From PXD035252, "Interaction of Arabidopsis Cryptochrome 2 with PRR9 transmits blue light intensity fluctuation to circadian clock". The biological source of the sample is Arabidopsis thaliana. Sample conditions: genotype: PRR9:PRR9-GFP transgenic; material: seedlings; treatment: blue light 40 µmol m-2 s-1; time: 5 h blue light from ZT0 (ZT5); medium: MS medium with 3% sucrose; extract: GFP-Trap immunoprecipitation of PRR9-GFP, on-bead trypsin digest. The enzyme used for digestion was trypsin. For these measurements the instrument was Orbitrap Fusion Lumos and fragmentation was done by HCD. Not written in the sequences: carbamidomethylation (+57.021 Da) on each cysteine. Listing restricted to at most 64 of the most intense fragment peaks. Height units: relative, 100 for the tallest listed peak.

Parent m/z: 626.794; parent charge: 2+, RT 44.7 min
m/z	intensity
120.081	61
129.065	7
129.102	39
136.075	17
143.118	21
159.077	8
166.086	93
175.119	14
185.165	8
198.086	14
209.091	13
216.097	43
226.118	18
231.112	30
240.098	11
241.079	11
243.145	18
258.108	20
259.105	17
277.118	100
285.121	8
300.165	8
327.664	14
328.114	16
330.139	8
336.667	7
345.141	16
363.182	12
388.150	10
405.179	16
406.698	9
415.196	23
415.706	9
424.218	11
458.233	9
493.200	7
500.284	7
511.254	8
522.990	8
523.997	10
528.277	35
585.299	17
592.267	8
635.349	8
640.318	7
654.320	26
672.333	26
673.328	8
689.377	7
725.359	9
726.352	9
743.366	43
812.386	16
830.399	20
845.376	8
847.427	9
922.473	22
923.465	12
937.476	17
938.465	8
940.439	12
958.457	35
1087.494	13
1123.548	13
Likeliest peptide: NKGDIGSASQEF
Match confidence: 0.99
Modified residues: none | Calculated mass: 1251.5731 Da | Share of listed intensity explained: 66% | Bond coverage: 10 of 11 | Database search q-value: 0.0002 | Observed mass: 1251.573 Da | Residues whose order the peaks leave open: N1-K2
Annotated peaks:
Imm-F 120.08
internal SA 159.08
y1 166.09
internal SQ-18 198.09
internal SQ 216.10
b2-17 226.12
internal QE-18 240.10
b2 243.15
internal QE 258.11
y2-18 277.12
b3 300.17
b7-18(2+) 327.66
b7(2+) 336.67
internal SQE 345.14
b8-18(2+) 363.18
y3-18 405.18
b9-18(2+) 406.70
b4 415.20
b9(2+) 415.71
a5 500.28
b5-17 511.25
b5 528.28
b6 585.30
b7-18 654.32
b7 672.33
b8-18 725.36
b8 743.37
b9-18 812.39
b9 830.40
b10-18 940.44
b10 958.46
b11 1087.49